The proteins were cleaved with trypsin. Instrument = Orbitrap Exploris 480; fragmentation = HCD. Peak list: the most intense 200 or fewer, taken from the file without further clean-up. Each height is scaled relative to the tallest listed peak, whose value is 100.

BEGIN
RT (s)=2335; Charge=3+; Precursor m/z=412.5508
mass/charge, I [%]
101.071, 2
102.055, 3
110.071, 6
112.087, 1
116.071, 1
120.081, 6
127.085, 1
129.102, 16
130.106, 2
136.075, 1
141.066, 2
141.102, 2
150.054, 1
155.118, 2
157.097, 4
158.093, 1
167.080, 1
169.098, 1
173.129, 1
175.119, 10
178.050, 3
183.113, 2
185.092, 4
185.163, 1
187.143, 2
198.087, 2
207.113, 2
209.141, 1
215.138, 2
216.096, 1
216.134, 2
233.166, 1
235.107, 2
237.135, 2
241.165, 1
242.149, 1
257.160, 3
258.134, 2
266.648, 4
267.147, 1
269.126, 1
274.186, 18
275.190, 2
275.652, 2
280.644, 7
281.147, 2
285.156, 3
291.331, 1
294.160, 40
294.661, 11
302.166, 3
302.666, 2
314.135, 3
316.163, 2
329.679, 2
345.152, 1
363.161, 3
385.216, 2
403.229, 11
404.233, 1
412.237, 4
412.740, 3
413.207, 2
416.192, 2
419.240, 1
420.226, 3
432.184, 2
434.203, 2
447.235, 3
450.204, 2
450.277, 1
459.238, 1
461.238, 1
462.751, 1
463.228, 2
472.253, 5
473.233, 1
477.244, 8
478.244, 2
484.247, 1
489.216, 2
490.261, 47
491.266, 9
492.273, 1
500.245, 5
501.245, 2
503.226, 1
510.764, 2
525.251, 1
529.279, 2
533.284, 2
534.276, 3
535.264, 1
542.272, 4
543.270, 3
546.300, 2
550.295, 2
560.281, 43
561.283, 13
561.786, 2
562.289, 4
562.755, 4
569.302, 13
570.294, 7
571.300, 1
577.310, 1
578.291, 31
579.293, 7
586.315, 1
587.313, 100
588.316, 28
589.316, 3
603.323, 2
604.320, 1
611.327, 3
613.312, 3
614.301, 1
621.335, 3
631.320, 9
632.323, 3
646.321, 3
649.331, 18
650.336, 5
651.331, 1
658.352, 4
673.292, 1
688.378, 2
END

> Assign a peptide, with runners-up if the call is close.
KSFGGTAPSEVR
Probability: 0.99

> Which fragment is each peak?
E immonium (102.055); R-NH3 immonium (112.087); F immonium (120.081); int(AP-CO) (141.102); int(PS-CO) (157.097); y1-NH3 (158.093); int(PS-H2O) (167.080); int(AP) (169.098); y1 (175.119); int(PS) (185.092); int(GGT-H2O) (198.087); int(SF-CO) (207.113); int(GGT) (216.096); b2 (216.134); int(SF) (235.107); y2-NH3 (257.160); y2 (274.186); y2 isotope (275.190); b6-H2O++ (280.644); b6-H2O++ isotope (281.147); y5-H2O++ (285.156); y5++ (294.160); y5++ isotope (294.661); int(PSE) (314.135); b7-H2O++ (316.163); y6++ (329.679); y3-H2O (385.216); y3 (403.229); y3 isotope (404.233); b4 (420.226); b5-H2O (459.238); y4-H2O (472.253); y4-NH3 (473.233); b5 (477.244); b5 isotope (478.244); y4 (490.261); y4 isotope (491.266); y4 2nd isotope (492.273); y10++ (510.764); a6 (550.295); b6-H2O (560.281); b6-H2O isotope (561.283); b6-H2O 2nd isotope (562.289); y5-H2O (569.302); y5-NH3 (570.294); y5-NH3 isotope (571.300); b6 (578.291); b6 isotope (579.293); y5 (587.313); y5 isotope (588.316); y5 2nd isotope (589.316); a7 (621.335); b7-H2O (631.320); b7-H2O isotope (632.323); b7 (649.331); b7 isotope (650.336); y6 (658.352)